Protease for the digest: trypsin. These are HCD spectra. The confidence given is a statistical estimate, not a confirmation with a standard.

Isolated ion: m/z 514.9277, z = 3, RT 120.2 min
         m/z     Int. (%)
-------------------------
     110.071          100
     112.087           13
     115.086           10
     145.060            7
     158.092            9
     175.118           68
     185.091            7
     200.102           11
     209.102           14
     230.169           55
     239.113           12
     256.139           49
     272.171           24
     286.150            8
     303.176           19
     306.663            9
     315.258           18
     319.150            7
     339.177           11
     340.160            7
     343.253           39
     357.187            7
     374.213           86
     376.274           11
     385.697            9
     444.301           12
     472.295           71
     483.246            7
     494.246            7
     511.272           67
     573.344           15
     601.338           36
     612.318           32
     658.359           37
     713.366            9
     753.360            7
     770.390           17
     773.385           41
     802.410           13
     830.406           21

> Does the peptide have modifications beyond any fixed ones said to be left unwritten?
Yes, namely a TMT 6/10/11-plex tag on the N-terminus.

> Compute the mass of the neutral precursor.
1541.761 Da. Working: subtract the proton mass 1.00728 from the m/z, then multiply by 3.

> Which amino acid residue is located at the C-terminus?
Arginine [R].

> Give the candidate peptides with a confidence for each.
[TMT6plex]-LEEGDGTTHAQR
Certainty: 99%
Next best: nothing close

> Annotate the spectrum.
{"110.07": "immonium H", "374.21": "y3", "472.30": "b2", "175.12": "y1", "511.27": "y4", "230.17": "tag ion", "256.14": "y4 2+", "773.39": "b5", "343.25": "b1", "658.36": "b4", "601.34": "b3", "612.32": "y5", "830.41": "b6", "303.18": "y2", "315.26": "a1", "770.39": "y7", "573.34": "a3", "209.10": "internal-HA", "802.41": "a6", "112.09": "immonium R-NH3", "444.30": "a2", "239.11": "internal-TH", "200.10": "internal-AQ", "158.09": "y1-NH3", "306.66": "y5 2+", "385.70": "y7 2+", "713.37": "y6", "286.15": "y2-NH3", "340.16": "internal-TTH", "357.19": "y6 2+", "494.25": "y4-NH3", "753.36": "y7-NH3"}

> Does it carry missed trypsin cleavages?
No.

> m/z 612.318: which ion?
The peak at m/z 612.318 is y5: the last 5 residues (THAQR), charge 1+.

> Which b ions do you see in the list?
b1, b2, b3, b4, b5 and b6.

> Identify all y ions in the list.
y1, y2, y3, y4, y5, y6 and y7.